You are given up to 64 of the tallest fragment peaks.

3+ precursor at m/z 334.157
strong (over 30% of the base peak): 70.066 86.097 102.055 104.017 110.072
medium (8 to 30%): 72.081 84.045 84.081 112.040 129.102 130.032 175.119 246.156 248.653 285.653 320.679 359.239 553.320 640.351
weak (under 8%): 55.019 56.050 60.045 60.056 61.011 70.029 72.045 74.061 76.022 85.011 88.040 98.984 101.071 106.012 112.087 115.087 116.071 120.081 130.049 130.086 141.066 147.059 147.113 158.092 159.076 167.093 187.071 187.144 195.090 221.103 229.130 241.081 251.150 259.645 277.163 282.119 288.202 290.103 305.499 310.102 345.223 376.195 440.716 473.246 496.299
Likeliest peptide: C(pam)GESGHLAR (99%)
Modifications: propionamide on C1
Elemental formula: C39H65N15O14S
Calculated monoisotopic mass: 999.4556 Da
Bond coverage: 6 of 8
From protein: CCHC-type zinc finger nucleic acid binding protein (CNBP, P62633)
Order not fixed by the main ion series: C1-E3
Peak labels: 175.119 y1 +R, 246.156 y2 +A, 359.239 y3 +L, 496.299 y4 +H, 248.653 y4²⁺, 553.320 y5 +G, 277.163 y5²⁺, 640.351 y6 +S, 320.679 y6²⁺, 158.092 y1-NH3, 229.130 y2-NH3, 376.195 y7-H2O²⁺, 147.059 a1, 282.119 int SGH, 60.045 immonium S, 84.045 immonium E-H2O, 86.097 immonium L/I, 102.055 immonium E, 110.072 immonium H, 112.087 immonium R-NH3

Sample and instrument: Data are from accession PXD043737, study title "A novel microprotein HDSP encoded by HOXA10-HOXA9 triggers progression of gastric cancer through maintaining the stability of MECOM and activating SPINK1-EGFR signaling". The sample is from Homo sapiens. Proteolysis was carried out with trypsin. Acquired on Q Exactive HF with HCD.